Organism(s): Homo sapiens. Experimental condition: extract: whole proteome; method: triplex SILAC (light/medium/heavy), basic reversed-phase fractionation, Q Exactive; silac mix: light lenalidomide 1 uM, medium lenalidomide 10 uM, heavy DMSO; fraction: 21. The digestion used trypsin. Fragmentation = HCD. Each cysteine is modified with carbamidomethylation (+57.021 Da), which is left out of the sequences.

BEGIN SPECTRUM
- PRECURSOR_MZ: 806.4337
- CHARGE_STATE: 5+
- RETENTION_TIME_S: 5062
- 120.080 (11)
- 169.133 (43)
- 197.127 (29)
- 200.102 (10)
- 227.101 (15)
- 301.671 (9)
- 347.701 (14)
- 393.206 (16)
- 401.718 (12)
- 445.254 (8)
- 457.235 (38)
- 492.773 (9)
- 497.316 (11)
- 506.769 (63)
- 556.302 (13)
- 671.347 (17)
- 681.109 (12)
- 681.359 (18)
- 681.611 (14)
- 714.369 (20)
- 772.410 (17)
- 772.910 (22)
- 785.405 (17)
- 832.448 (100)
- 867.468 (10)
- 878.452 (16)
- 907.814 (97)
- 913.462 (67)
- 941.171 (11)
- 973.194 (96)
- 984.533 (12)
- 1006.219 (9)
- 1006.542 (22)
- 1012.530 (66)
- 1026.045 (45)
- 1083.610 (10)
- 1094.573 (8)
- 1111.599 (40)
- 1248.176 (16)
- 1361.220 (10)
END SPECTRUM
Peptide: RLQVGCAQVVPVPEPPLHPVVPDLPSSVVFPDREAAR - 0.90
Modified residues: only the fixed ones | Molecular formula: C181H291N51O51S | Precursor error: -3.6 ppm | Explained intensity: 88% | Protein match: UMP-CMP kinase 2, mitochondrial (CMPK2, Q5EBM0) | Location: 184-220 | Measured neutral mass: 4027.132 Da
Annotation: [(120.080, "Imm-F"), (169.133, "int(VP-CO)"), (197.127, "int(VP)"), (200.102, "int(AQ)"), (227.101, "int(PE)"), (301.671, "y5++"), (393.206, "b7++"), (445.254, "int(PPLH)"), (457.235, "b8++"), (497.316, "b4"), (506.769, "b9++"), (556.302, "b10++"), (671.347, "int(PEPPLH)"), (714.369, "b6"), (772.410, "y14++"), (772.910, "y14++ isotope"), (785.405, "b7"), (832.448, "y23+++"), (878.452, "y16++"), (907.814, "y25+++"), (913.462, "b8"), (973.194, "y27+++"), (984.533, "a9"), (1012.530, "b9"), (1026.045, "y19++"), (1083.610, "a10"), (1094.573, "y20++"), (1111.599, "b10"), (1248.176, "y23++"), (1361.220, "y25++")]